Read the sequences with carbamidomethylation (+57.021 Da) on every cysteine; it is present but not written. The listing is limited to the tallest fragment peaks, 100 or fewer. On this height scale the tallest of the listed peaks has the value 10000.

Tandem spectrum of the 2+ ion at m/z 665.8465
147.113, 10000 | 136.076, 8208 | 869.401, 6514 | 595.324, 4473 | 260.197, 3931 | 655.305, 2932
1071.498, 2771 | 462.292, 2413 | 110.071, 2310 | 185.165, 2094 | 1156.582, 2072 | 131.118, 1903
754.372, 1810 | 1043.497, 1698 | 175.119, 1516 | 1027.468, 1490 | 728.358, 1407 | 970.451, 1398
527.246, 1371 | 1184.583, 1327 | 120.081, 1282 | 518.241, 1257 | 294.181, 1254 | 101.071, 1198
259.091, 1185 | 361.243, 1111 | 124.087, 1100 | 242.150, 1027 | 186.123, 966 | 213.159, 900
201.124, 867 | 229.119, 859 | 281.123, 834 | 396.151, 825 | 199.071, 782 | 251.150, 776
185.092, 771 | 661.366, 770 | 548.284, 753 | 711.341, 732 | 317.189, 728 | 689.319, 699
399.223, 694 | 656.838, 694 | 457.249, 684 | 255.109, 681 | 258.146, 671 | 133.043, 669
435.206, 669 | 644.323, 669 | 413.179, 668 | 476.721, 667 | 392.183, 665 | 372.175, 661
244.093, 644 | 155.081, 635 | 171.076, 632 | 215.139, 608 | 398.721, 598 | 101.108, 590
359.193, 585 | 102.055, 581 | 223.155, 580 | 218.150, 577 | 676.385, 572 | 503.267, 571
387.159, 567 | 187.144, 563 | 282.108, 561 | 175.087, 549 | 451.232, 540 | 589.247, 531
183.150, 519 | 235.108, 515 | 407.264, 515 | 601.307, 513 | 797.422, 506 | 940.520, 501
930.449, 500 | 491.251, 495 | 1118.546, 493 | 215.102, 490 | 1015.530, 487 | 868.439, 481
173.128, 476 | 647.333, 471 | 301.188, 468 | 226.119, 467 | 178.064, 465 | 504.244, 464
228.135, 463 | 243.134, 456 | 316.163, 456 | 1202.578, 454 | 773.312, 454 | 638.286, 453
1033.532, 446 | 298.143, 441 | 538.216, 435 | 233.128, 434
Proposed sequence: [Delta:H(2)C(2)]-DRDLEVDTTLK [80%]
Neutral mass: 1329.678 Da
Fragment assignments: imm. K (101.108); imm. E (102.055); y1 (147.113); int(TL-CO) (187.144); int(DL-CO) (201.124); int(VD) (215.102); int(TL) (215.139); int(DL) (229.119); int(LE) (243.134); y2 (260.197); b2-NH3 (281.123); y3 (361.243); b3-NH3 (396.151); b3 (413.179); b7^2+ (435.206); y4 (462.292); b8-H2O^2+ (476.721); b9-H2O^2+ (527.246); y10^2+ (595.324); b5-NH3 (638.286); b5 (655.305); precursor-H2O^2+ (656.838); y6 (676.385); b6 (754.372); b7 (869.401); b8 (970.451); y9-H2O (1015.530); y9 (1033.532); a9 (1043.497); b9 (1071.498); a10 (1156.582); b10 (1184.583)

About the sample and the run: Species: Canis lupus familiaris. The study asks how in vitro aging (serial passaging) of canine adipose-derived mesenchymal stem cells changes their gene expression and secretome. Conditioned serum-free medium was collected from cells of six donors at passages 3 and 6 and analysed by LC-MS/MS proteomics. The sample: strain: adipose-derived mesenchymal stem cells; material: secretome (conditioned culture medium); health: healthy donor; medium: serum-free DMEM low glucose, 48 h; extract: TCA/deoxycholate protein precipitation, trypsin digest. The protease used was trypsin. The mass spectrometer was Q Exactive Plus.